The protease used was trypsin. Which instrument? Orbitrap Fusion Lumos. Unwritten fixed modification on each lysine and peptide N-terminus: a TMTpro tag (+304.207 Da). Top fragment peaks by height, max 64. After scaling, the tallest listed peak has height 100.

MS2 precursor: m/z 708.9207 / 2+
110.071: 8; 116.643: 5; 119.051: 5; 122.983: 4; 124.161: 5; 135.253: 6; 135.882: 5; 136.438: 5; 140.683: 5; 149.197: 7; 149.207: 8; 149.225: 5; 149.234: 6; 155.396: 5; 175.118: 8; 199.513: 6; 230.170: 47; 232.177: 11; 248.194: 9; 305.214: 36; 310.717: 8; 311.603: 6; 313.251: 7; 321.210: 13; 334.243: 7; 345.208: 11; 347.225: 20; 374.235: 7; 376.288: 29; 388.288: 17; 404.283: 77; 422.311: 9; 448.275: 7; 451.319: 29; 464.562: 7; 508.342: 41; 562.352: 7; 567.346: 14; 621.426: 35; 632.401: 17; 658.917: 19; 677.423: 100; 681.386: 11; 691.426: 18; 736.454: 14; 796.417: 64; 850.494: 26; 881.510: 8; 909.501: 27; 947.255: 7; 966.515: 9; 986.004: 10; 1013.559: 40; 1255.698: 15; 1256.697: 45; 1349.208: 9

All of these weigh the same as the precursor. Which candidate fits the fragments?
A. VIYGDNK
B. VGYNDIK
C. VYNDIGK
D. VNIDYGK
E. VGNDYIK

C = VYNDIGK.

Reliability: 99%
Peak assignments:
451.319  y1
508.342  y2
621.426  y3
736.454  y4
850.494  y5
1013.559  y6
404.283  b1
567.346  b2
681.386  b3
796.417  b4
909.501  b5
966.515  b6
376.288  a1
881.510  a5
305.214  whole tag